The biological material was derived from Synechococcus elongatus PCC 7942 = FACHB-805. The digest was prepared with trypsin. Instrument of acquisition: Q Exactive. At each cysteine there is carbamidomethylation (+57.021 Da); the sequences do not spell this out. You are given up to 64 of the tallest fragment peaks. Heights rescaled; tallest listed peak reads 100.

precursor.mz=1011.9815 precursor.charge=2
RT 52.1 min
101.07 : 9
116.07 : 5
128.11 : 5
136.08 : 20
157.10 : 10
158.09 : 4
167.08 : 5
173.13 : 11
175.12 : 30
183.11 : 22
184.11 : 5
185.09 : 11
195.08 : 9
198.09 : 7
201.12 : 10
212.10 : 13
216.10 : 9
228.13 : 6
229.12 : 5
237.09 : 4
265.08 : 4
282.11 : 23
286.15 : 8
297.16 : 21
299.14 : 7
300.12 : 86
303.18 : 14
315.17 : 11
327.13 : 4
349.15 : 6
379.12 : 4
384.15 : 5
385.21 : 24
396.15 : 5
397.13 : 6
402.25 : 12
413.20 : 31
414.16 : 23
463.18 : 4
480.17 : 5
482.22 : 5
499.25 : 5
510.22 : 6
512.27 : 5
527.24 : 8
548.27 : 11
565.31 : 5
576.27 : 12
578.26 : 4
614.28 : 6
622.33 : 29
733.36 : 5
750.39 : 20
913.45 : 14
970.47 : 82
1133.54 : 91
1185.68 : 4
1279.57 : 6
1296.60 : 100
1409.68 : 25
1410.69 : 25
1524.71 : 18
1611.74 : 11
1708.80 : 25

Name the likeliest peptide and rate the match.
VTNPSDIYYGYQGYVQR
How sure: 0.99

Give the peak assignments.
175.12: y1
303.18: y2
402.25: y3
565.31: y4
622.33: y5
750.39: y6
913.45: y7
970.47: y8
1133.54: y9
1296.60: y10
1409.68: y11
1524.71: y12
1611.74: y13
1708.80: y14
201.12: b2
315.17: b3
499.25: b5
614.28: b6
158.09: y1-NH3
286.15: y2-NH3
733.36: y6-NH3
1279.57: y10-NH3
183.11: b2-H2O
297.16: b3-H2O
482.22: b5-NH3
173.13: a2
157.10: int PS-CO
167.08: int PS-H2O
184.11: int NP-CO
185.09: int PS
198.09: int TN-H2O
212.10: int NP
216.10: int TN
228.13: int VQ
229.12: int DI
282.11: int PSD-H2O
299.14: int NPS
300.12: int PSD
327.13: int YY
349.15: int GYQ
384.15: int YYG
413.20: int PSDI
414.16: int NPSD
576.27: int PSDIY
101.07: Imm-Q
136.08: Imm-Y
1410.69: y11 M+1

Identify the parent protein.
DUF3252 domain-containing protein (Synpcc7942_2257, Q31KY2), residues 10 to 26 (not unique: other genes encoding it, 1).

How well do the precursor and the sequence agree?
The error is +0.1 ppm relative to the theoretical m/z of 1011.9814.

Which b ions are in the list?
b2, b3, b5 and b6.